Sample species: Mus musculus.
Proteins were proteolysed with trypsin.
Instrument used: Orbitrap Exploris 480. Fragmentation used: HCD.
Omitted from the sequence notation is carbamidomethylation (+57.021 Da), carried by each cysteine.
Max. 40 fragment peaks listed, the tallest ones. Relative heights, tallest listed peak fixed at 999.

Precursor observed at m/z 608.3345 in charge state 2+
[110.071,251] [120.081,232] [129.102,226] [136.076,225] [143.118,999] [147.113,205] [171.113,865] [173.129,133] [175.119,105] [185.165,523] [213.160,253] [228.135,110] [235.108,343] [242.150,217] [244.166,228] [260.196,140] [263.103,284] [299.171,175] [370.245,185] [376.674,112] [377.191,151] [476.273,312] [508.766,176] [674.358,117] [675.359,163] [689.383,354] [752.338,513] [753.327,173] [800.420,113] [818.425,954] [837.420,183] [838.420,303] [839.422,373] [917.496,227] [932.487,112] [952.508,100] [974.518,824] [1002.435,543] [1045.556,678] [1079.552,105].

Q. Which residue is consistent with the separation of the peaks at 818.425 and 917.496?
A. The gap is 99.071, which matches valine (V), residue mass 99.068.

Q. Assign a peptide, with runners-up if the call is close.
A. GLAGVENVSELK (near certain)

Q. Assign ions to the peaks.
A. 129.10 y1-H2O, 143.12 a2, 147.11 y1, 171.11 b2, 228.14 internal AGV, 242.15 b3, 260.20 y2, 299.17 b4, 476.27 y4, 689.38 y6, 800.42 y7-H2O, 818.43 y7, 917.50 y8, 974.52 y9, 1045.56 y10

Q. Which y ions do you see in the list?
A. y1, y2, y4, y6, y7, y8, y9 and y10.